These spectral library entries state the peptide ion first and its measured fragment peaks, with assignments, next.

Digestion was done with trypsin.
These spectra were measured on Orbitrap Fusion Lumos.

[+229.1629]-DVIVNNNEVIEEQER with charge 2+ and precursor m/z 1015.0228
-----
101.42   44
104.50   35
106.22   39
110.24   41
112.11   40
112.63   42
114.67   43
134.38   53
146.87   51
147.33   54
175.12   162 <y(1)>
175.66   64
179.48   57
181.51   67
202.78   55
230.17   325 <tag ion>
231.20   63
273.21   193
278.66   71
308.01   58
314.81   58
324.96   69
330.84   63
345.20   1000 <b(1)>
416.27   311 <a(2)>
432.22   128 <y(3)>
444.26   606 <b(2)>
452.27   71
461.55   68
488.09   66
499.78   112
529.35   122 <a(3)>
557.35   527 <b(3)>
561.26   151 <y(4)>
656.42   320 <b(4)>
770.46   155 <b(5)>
803.39   105 <y(6)>
817.64   70
902.46   131 <y(7)>
1006.51   301 <precursor-NH3^2+>
1021.28   68
1194.89   78
1226.66   89 <b(9)>
1242.56   152 <y(10)-NH3>
1304.95   71
1356.60   92 <y(11)-NH3>
1373.63   275 <y(11)>
1472.70   252 <y(12)>
1585.78   227 <y(13)>
1684.85   157 <y(14)>
1767.93   73
1871.92   92
-----
Certainty: very high, 99%

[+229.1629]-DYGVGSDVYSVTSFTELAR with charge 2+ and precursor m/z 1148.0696
-----
104.32   65
105.93   74
107.60   86
110.27   82
120.90   80
136.08   139 <immonium Y>
138.09   99
138.62   92
140.36   102
141.08   104
145.84   109
146.03   89
148.02   1000
149.48   112
161.76   109
162.11   95
175.12   357 <y(1)>
186.14   128
223.32   118
230.17   319 <tag ion>
245.35   125
273.26   114
329.50   141
332.16   208
345.20   884 <b(1)>
415.45   115
419.19   133
451.60   141
480.26   232 <a(2)>
508.26   202 <b(2)>
565.28   452 <b(3)>
636.36   298 <a(4)>
664.35   207 <b(4)>
743.32   135
819.31   138
900.68   146
923.43   627 <b(7)>
924.48   223 <y(8)>
938.70   125
1022.50   402 <b(8)>
1023.55   142 <y(9)>
1372.71   459 <y(12)>
1472.70   162 <b(12)>
1631.79   284 <y(15)>
1950.96   189 <y(18)>
-----
Certainty: very high, 99%

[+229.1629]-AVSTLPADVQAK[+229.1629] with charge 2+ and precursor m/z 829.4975
-----
115.15   24
117.55   25
120.50   27
123.00   26
124.17   24
132.54   28
140.29   27
141.65   29
148.01   30
148.03   37
153.87   29
155.31   30
175.12   39
175.16   41
175.72   34
186.15   48
188.16   62
190.30   33
191.10   34
211.34   35
230.17   1000 <tag ion>
248.18   39
273.21   245 <a(1)>
279.65   36
284.12   194 <int(PAD)>
301.21   553 <b(1)>
355.20   78
372.28   114 <a(2)>
376.28   372 <y(1)>
383.19   60 <int(PADV)>
387.54   35
400.22   38
400.28   309 <b(2)>
447.31   230 <y(2)>
457.30   43
469.30   50 <b(3)-H2O>
487.31   219 <b(3)>
512.88   41
534.25   42
544.33   102
558.34   67 <y(3)-NH3>
560.36   126 <a(4)>
570.34   150 <b(4)-H2O>
575.37   187 <y(3)>
588.35   555 <b(4)>
629.42   43
657.41   71 <y(4)-NH3>
673.44   192 <a(5)>
683.43   130 <b(5)-H2O>
701.44   291 <b(5)>
789.47   37 <y(5)>
797.95   139
820.99   50
957.56   440 <y(7)>
984.55   173 <b(8)>
1070.64   77 <y(8)>
1106.34   45
1172.69   125
1212.68   74
1258.72   52 <y(10)>
1358.79   101
1440.84   44
1500.86   161
1504.87   84
-----
Certainty: very high, 99%